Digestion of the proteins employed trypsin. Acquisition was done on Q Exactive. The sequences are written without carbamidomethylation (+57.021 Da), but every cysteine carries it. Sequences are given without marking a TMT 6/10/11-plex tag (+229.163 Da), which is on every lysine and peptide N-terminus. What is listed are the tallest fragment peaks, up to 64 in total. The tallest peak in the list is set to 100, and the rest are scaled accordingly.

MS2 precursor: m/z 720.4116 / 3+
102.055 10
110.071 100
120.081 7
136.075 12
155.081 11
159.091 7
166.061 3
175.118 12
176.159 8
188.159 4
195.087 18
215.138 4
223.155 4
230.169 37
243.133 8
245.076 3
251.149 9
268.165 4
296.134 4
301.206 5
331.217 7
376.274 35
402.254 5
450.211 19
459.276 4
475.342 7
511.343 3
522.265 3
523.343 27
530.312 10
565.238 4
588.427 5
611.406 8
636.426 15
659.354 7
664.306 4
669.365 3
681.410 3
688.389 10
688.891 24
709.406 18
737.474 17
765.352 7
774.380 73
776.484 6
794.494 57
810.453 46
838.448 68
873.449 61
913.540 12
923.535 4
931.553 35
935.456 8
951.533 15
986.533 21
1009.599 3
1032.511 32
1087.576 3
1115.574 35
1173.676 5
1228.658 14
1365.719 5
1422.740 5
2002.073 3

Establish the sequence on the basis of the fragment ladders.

Given a precursor m/z of 720.4116 and a charge of 3+, the neutral mass equals 2158.213 Da.

y ions read from the C-terminal end; the starting point is water plus a proton (19.018):
y1 376.274: +357.256 = K(+229.16)
y2 523.343: +147.069 = F
y3 636.426: +113.083 = L/I
y4 737.474: +101.048 = T
y5 794.494: +57.020 = G
y6 931.553: +137.059 = H
y8 1173.676: +242.123 = perhaps E + L/I (order unknown)
From the final y ion to the whole peptide (MH+): 985.54 = an unassigned stretch

Here is the b series, read from the N-terminus and starting from a proton (1.007):
b1 331.217: +330.210 = T with the terminal +229.16
b2 402.254: +71.037 = A
b3 459.276: +57.022 = G
b4 530.312: +71.036 = A
b5 659.354: +129.042 = E
b6 774.380: +115.026 = D
b7 873.449: +99.069 = V
b8 986.533: +113.084 = L/I
b9 1115.574: +129.041 = E
b10 1228.658: +113.084 = L/I
b11 1365.719: +137.061 = H
b12 1422.740: +57.021 = G

The sequence assigned to this spectrum is TAGAEDVIELHGTLFK, and its computed mass is 2158.204 Da. Caveat: nothing in these steps tells L from I.

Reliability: 0.99
Fragment annotation: {"Imm-E": 102.06, "Imm-H": 110.07, "Imm-F": 120.08, "int(HG)": 195.09, "int(TL)": 215.14, "int(LH-CO)": 223.16, "intact tag": 230.17, "int(IE)": 243.13, "int(ED)": 245.08, "int(LH)": 251.15, "int(HGT)": 296.13, "b1": 331.22, "y1": 376.27, "b2": 402.25, "b3": 459.28, "y2": 523.34, "b4": 530.31, "y3": 636.43, "b5": 659.35, "y4": 737.47, "b6": 774.38, "y5-H2O": 776.48, "y5": 794.49, "b7": 873.45, "y6-H2O": 913.54, "y6": 931.55, "b8": 986.53, "a9": 1087.58, "b9": 1115.57, "y8": 1173.68, "b10": 1228.66, "b11": 1365.72, "b12": 1422.74}